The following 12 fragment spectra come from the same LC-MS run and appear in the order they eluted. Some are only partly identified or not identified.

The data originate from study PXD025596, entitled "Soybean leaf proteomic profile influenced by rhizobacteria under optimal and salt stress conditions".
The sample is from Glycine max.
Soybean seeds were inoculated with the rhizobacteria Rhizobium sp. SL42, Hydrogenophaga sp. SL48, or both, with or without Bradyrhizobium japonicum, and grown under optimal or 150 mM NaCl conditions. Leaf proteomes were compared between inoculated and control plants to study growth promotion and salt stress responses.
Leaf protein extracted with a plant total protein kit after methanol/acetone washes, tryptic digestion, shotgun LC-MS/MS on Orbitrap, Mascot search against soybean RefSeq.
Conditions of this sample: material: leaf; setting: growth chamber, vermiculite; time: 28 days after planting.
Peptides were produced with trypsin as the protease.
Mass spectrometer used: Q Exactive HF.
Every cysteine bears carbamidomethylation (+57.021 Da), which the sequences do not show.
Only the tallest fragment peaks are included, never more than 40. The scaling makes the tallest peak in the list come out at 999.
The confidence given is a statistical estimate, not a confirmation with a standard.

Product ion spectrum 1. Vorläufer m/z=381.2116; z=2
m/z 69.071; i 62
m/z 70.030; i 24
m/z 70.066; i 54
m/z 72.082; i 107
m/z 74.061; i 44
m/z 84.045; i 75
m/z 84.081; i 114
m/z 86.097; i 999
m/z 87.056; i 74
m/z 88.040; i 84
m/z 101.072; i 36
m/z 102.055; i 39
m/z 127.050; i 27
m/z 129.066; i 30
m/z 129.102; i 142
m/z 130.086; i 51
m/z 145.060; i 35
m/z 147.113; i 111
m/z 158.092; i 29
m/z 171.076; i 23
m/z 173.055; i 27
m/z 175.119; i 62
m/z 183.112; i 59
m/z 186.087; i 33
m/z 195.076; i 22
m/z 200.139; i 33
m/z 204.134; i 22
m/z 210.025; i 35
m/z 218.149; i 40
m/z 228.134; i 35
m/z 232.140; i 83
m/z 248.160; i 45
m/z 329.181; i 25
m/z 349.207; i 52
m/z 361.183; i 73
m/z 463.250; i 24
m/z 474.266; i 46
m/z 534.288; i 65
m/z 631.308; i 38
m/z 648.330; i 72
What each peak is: 147.113 [y1 +K]; 248.160 [y2 +T]; 349.207 [y3 +T]; 463.250 [y4 +N]; 534.288 [y5 +A]; 648.330 [y6 +N]; 228.134 [b2 +IN]; 129.102 [y1-H2O]; 130.086 [y1-NH3]; 631.308 [y6-NH3]; 200.139 [a2]; 158.092 [internal NA-CO]; 186.087 [internal NA]; 74.061 [imm T]; 84.081 [imm K-NH3]; 86.097 [imm L/I]; 87.056 [imm N]
First choice: INANTTK (0.99)

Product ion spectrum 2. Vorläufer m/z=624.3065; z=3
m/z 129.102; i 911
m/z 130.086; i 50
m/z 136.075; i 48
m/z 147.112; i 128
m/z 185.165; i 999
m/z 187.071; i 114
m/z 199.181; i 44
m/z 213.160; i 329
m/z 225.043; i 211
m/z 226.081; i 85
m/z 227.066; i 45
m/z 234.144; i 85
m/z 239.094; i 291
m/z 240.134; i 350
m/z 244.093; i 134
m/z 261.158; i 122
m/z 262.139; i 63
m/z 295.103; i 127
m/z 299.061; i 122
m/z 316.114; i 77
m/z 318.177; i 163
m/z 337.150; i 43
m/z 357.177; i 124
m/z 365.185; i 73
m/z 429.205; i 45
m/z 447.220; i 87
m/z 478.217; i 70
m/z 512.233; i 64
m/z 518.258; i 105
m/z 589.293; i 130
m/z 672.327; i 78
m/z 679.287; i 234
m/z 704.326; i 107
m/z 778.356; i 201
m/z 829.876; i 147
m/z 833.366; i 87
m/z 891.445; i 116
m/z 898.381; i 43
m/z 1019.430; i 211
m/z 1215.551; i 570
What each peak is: 147.112 [y1 +K]; 261.158 [y2 +N]; 318.177 [y3 +G]; 447.220 [y4 +E]; 518.258 [y5 +A]; 589.293 [y6 +A]; 704.326 [y7 +D]; 833.366 [y8 +E]; 1019.430 [y10 +GE]; 1215.551 [y12 +PV]; 672.327 [y13^2+ +K]; 829.876 [y16^2+ +ADE]; 213.160 [b2 +VL]; 129.102 [y1-H2O]; 130.086 [y1-NH3]; 429.205 [y4-H2O]; 185.165 [a2]; 187.071 [internal AD]; 316.114 [internal ADE]; 512.233 [internal PVGEE]
First choice: VLADEKPVGEEDAAEGNK (0.99)
Likely also present: QDIIVSNSEDK, charge 2, m/z 624.31; its peaks: 244.093 [b2]; 262.139 [y2]; 357.177 [b3]; 478.217 [y4]; 679.287 [y6]; 778.356 [y7]; 891.445 [y8]

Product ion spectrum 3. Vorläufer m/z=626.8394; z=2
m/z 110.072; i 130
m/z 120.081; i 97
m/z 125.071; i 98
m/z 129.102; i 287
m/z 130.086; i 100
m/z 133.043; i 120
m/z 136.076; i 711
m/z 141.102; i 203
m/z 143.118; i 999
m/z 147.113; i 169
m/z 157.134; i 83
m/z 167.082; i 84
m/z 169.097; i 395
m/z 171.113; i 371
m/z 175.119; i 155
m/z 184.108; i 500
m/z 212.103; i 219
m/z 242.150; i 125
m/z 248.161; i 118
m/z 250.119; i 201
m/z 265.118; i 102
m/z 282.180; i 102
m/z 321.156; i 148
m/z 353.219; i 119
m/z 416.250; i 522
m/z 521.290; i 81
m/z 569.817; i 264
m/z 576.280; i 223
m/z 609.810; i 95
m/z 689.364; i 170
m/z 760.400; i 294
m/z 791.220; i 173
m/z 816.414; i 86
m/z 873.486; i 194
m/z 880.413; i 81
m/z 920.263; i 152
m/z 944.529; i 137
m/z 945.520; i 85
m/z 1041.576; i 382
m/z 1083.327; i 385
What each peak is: 147.113 [y1 +K]; 248.161 [y2 +T]; 416.250 [y4 +PA]; 576.280 [y5 +C]; 689.364 [y6 +L]; 760.400 [y7 +A]; 873.486 [y8 +L]; 944.529 [y9 +A]; 1041.576 [y10 +P]; 521.290 [y10^2+]; 569.817 [y11^2+ +P]; 212.103 [b2 +NP]; 129.102 [y1-H2O]; 130.086 [y1-NH3]; 184.108 [a2]; 282.180 [internal PAL]; 353.219 [internal PALA]; 133.043 [imm C(cam)]
First choice: NPPALALCPATK (0.99)

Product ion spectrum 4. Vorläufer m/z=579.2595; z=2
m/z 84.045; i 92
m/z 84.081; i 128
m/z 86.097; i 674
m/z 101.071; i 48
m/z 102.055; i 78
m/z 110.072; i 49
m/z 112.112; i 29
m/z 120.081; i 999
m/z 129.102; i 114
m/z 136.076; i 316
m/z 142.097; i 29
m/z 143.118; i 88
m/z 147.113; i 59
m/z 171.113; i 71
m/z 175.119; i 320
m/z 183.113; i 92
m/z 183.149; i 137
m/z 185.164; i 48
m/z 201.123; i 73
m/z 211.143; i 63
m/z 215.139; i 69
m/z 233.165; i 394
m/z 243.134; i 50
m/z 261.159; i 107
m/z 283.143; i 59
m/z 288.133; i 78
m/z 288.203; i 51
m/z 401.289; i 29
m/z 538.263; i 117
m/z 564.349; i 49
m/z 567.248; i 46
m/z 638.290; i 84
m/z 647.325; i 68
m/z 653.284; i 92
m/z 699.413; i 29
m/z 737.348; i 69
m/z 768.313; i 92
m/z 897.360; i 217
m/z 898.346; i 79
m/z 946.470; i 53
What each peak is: 175.119 [y1 +R]; 538.263 [y4 +SFE]; 653.284 [y5 +D]; 768.313 [y6 +D]; 897.360 [y7 +E]; 261.159 [b2 +FL]; 233.165 [a2]; 215.139 [internal LE-CO]; 243.134 [internal LE]; 84.045 [imm E-H2O]; 86.097 [imm L/I]; 102.055 [imm E]; 120.081 [imm F]
First choice: FLEDDSFER (0.99)

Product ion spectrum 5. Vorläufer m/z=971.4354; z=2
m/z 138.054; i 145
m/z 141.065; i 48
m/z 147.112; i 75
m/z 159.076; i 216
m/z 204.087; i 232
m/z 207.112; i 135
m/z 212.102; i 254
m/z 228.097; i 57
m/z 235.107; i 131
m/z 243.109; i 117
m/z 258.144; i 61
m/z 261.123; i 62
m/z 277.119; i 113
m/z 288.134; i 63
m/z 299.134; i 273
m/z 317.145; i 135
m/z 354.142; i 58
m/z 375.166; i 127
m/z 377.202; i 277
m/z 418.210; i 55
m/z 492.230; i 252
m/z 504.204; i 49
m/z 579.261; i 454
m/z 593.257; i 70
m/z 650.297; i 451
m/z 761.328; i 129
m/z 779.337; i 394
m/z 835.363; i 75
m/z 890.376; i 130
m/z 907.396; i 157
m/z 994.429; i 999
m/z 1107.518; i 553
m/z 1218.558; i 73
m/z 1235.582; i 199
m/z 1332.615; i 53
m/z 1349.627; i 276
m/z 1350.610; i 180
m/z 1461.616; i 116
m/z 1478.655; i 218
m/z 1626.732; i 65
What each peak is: 147.112 [y1 +K]; 377.202 [y3 +TE]; 492.230 [y4 +D]; 579.261 [y5 +S]; 650.297 [y6 +A]; 779.337 [y7 +E]; 907.396 [y8 +Q]; 994.429 [y9 +S]; 1107.518 [y10 +L]; 1235.582 [y11 +Q]; 1349.627 [y12 +N]; 1478.655 [y13 +E]; 159.076 [b2 +AS]; 317.145 [b4 +AS]; 593.257 [b6 +FE]; 835.363 [b8 +NQ]; 258.144 [y2-H2O]; 761.328 [y7-H2O]; 890.376 [y8-NH3]; 1218.558 [y11-NH3]; 1461.616 [y13-NH3]; 141.065 [b2-H2O]; 212.102 [b3-H2O]; 299.134 [b4-H2O]; 207.112 [internal SF-CO]; 235.107 [internal SF]; 243.109 [internal NQ]; 277.119 [internal FE]
First choice: ASASFENQLSQEASDTEK (0.99)

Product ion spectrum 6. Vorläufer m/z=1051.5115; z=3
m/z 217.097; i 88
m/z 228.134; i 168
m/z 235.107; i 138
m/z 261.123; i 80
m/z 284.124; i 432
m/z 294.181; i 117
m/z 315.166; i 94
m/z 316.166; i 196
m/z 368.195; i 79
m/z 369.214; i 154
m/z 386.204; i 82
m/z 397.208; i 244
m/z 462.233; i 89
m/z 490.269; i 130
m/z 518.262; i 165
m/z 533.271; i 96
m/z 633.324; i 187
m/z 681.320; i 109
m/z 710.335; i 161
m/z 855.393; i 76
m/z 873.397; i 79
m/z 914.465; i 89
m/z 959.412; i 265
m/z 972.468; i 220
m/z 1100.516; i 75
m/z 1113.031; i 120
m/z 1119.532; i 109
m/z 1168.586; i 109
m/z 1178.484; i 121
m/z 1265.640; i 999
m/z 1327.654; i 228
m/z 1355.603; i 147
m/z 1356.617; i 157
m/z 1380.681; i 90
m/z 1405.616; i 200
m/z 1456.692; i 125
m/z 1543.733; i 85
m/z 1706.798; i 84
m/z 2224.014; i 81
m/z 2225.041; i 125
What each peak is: 294.181 [y2 +FK]; 1168.586 [y9]; 1265.640 [y10 +P]; 633.324 [y10^2+]; 1543.733 [y12 +YD]; 1706.798 [y13 +Y]; 235.107 [b2 +FS]; 462.233 [b4 +VQ]; 533.271 [b5 +A]; 217.097 [b2-H2O]; 316.166 [b3-H2O]; 284.124 [internal PGE]; 315.166 [internal SVQ]; 386.204 [internal SVQA]; 397.208 [internal PGEI]; 518.262 [internal PYSGI]; 681.320 [internal PYSGIY]; 710.335 [internal PPEEEK]
First choice: FSVQAPGEIPYSGIYYDPPEEEKYVFK (0.90)

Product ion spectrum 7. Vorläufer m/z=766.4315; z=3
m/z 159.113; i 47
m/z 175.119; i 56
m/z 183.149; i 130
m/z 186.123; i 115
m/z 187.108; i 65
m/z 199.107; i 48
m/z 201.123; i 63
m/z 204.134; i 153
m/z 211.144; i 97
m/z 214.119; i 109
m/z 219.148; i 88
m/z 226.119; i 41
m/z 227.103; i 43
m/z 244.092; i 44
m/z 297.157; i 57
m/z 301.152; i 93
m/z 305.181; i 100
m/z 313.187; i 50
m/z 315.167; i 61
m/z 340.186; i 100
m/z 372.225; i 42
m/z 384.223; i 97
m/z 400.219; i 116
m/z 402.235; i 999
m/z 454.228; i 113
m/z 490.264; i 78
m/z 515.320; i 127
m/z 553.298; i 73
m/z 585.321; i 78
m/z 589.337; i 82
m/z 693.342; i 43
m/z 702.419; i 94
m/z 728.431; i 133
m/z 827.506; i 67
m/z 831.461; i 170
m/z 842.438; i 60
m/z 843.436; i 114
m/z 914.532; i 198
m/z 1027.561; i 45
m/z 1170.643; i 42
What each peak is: 204.134 [y2 +GK]; 305.181 [y3 +T]; 402.235 [y4 +P]; 515.320 [y5 +I]; 728.431 [y7 +NV]; 827.506 [y8 +V]; 914.532 [y9 +S]; 490.264 [b4]; 589.337 [b5 +V]; 702.419 [b6 +I]; 831.461 [b7 +E]; 1170.643 [b10 +PLE]; 186.123 [y2-H2O]; 187.108 [y2-NH3]; 384.223 [y4-H2O]; 219.148 [a2]; 183.149 [internal PL-CO]; 199.107 [internal PT]; 211.144 [internal PL]; 214.119 [internal NV]; 227.103 [internal EP]; 244.092 [internal EN]; 301.152 [internal NVS]; 313.187 [internal VNV]; 340.186 [internal IEP]; 400.219 [internal NVSV]; 454.228 [internal PLEN]; 553.298 [internal PLENV]
First choice: VFKDVIEPLENVSVNVIPTGK (0.99)

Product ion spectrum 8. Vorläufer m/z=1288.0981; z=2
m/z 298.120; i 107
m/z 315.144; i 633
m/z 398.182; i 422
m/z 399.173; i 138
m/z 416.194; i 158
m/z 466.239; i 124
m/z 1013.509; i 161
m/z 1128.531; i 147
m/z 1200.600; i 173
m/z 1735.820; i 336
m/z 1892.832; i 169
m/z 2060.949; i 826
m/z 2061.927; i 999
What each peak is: 466.239 [y3 +QYR]; 1013.509 [y8]; 1128.531 [y9 +D]; 1892.832 [y16]; 2060.949 [y18 +PA]; 315.144 [b2 +WQ]; 416.194 [b3 +T]; 298.120 [b2-NH3]; 398.182 [b3-H2O]; 399.173 [b3-NH3]
First choice: WQTVPAACGEYIADYVLGDQYR (0.90)

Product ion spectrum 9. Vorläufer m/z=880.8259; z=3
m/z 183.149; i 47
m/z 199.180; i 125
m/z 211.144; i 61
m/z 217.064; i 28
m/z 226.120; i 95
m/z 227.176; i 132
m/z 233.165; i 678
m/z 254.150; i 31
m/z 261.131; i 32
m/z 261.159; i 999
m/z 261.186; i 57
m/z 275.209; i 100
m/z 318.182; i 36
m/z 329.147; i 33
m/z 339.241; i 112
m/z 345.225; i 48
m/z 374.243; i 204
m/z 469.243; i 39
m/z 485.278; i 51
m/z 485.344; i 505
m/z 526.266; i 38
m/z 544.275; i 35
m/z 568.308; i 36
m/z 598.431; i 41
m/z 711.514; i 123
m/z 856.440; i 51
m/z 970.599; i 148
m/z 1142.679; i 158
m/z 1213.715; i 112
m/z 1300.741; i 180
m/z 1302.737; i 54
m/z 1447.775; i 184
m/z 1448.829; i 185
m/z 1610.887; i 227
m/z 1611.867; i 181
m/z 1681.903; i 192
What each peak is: 275.209 [y2 +KK]; 485.344 [y4 +PI]; 598.431 [y5 +L]; 711.514 [y6 +I]; 970.599 [y9 +SGD]; 1142.679 [y11 +TA]; 1213.715 [y12 +A]; 1300.741 [y13 +S]; 1610.887 [y15 +YF]; 1681.903 [y16 +A]; 261.159 [b2 +FL]; 374.243 [b3 +I]; 233.165 [a2]; 183.149 [internal LP-CO]; 199.180 [internal LI-CO]; 211.144 [internal LP]; 227.176 [internal LI]; 339.241 [internal PIK]
First choice: FLILGGGSTLAYFSATASGDILPIKK (0.90)

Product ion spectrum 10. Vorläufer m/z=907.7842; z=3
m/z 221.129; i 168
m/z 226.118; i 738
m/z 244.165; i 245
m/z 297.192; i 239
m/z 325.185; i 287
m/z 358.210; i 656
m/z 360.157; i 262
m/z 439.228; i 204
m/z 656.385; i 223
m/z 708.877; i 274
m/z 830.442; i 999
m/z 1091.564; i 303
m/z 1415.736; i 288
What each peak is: 244.165 [y2 +PK]; 358.210 [y3 +N]; 830.442 [y7]; 1091.564 [y9 +NF]; 1415.736 [y13]; 226.118 [internal PGA]; 360.157 [internal FPD]; 439.228 [internal PGAVN]
First choice: YDGEPFLAQVWPGAVNFPDFLNPK (0.60)

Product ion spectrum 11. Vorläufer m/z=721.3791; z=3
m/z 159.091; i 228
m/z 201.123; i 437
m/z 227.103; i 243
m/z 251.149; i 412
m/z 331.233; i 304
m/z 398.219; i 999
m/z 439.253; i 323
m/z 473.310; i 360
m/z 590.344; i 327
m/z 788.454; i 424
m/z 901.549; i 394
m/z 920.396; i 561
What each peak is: 331.233 [y3 +AIK]; 473.310 [y5 +AA]; 788.454 [y8 +DSI]; 901.549 [y9 +I]; 251.149 [b2 +LH]; 398.219 [b3 +F]; 920.396 [b7]; 201.123 [internal SI]
First choice: LHFFEMDLLDIDSIAAAIK (0.90)

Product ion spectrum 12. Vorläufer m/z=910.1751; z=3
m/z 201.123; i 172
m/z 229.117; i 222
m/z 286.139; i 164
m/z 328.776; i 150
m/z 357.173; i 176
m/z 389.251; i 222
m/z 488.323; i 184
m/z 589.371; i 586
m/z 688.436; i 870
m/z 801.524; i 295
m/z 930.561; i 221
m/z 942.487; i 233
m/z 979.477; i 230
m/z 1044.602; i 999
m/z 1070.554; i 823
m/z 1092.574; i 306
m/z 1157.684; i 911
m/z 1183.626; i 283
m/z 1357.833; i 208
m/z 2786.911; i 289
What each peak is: 389.251 [y3 +ITR]; 488.323 [y4 +V]; 589.371 [y5 +T]; 688.436 [y6 +V]; 801.524 [y7 +L]; 930.561 [y8 +E]; 1044.602 [y9 +N]; 1157.684 [y10 +I]; 942.487 [b8]; 1070.554 [b10 +AG]; 1183.626 [b11 +L]; 201.123 [internal LS]; 286.139 [internal VDA]
First choice: TLRDELVDAGLSTSLINELVTVITR (0.90)